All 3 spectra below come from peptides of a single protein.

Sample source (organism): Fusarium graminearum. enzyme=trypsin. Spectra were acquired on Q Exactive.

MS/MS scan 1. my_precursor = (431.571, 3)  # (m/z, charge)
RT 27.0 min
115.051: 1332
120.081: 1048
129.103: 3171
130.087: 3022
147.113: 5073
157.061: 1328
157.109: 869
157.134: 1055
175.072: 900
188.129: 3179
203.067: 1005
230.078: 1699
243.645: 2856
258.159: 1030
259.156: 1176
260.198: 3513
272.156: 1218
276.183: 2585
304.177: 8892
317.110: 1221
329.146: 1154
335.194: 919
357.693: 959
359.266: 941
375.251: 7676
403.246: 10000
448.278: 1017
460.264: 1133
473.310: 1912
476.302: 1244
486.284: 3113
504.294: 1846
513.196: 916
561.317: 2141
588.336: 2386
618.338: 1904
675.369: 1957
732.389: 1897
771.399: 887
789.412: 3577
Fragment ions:
- 147.113: y1 +K
- 260.198: y2 +L
- 359.266: y3 +V
- 473.310: y4 +N
- 588.336: y5 +D
- 675.369: y6 +S
- 732.389: y7 +G
- 789.412: y8 +G
- 304.177: b2 +RF
- 403.246: b3 +V
- 504.294: b4 +T
- 561.317: b5 +G
- 618.338: b6 +G
- 129.103: y1-H2O
- 130.087: y1-NH3
- 357.693: y7-H2O²⁺
- 771.399: y8-H2O
- 486.284: b4-H2O
- 243.645: b4-H2O²⁺
- 272.156: b5-H2O²⁺
- 276.183: a2
- 375.251: a3
- 476.302: a4
- 115.051: internal GG
- 175.072: internal SD-CO
- 203.067: internal SD
- 230.078: internal DN
- 317.110: internal SDN
- 329.146: internal DNV
- 120.081: immonium F
Rank 1: RFVTGGSDNVLK (secure)

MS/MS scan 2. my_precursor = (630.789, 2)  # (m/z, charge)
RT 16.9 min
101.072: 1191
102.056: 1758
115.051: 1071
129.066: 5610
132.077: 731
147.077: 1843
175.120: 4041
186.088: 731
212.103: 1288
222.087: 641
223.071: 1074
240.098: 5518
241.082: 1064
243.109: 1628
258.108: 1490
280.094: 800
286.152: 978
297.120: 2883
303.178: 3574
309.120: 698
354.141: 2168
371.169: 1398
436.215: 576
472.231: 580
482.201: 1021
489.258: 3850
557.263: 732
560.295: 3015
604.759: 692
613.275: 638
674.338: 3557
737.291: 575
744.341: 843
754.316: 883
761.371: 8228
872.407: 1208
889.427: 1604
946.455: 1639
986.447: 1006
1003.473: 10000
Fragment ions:
- 175.120: y1 +R
- 303.178: y2 +Q
- 489.258: y3 +W
- 560.295: y4 +A
- 674.338: y5 +N
- 761.371: y6 +S
- 889.427: y7 +Q
- 946.455: y8 +G
- 1003.473: y9 +G
- 258.108: b2 +EQ
- 286.152: y2-NH3
- 472.231: y3-NH3
- 744.341: y6-NH3
- 872.407: y7-NH3
- 436.215: y7-H2O²⁺
- 986.447: y9-NH3
- 557.263: y10-H2O²⁺
- 240.098: b2-H2O
- 241.082: b2-NH3
- 297.120: b3-H2O
- 354.141: b4-H2O
- 482.201: b5-H2O
- 754.316: b8-H2O
- 102.056: a1
- 115.051: internal GG
- 186.088: internal QG
- 243.109: internal QGG
- 371.169: internal QGGQ
- 101.072: immonium Q
Rank 1: EQGGQSNAWQR (secure)

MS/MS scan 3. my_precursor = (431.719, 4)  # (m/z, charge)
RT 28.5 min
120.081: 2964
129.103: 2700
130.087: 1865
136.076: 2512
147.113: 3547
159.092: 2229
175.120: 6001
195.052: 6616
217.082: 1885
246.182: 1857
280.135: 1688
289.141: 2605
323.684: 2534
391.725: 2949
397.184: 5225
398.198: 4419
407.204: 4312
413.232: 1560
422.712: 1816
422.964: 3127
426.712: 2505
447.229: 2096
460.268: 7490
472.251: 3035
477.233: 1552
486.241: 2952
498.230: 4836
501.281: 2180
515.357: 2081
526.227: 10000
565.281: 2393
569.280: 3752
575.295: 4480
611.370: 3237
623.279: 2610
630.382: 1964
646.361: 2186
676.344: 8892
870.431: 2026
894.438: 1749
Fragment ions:
- 175.120: y1 +R
- 460.268: y3 +WV
- 575.295: y4 +D
- 676.344: y5 +T
- 407.204: y6²⁺ +H
- 870.431: y7 +G
- 486.241: y8²⁺ +T
- 398.198: y6-H2O²⁺
- 426.712: y7-H2O²⁺
- 477.233: y8-H2O²⁺
- 397.184: b3-NH3
- 526.227: b4-NH3
- 623.279: b5-NH3
- 894.438: b8-NH3
- 447.229: b8-H2O²⁺
- 217.082: internal TD
- 159.092: immonium W
Rank 1: QEREPLTGHTDWVR (secure)

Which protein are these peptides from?
Protein transport protein SEC13 (FUG_LOCUS306136, A0A4E9E917, Gibberella zeae).

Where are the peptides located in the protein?
EQGGQSNAWQR (87-97), RFVTGGSDNVLK (181-192), QEREPLTGHTDWVR (205-218).

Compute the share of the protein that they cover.
Of the 305 residues in the protein, the peptides cover 37, or 12%.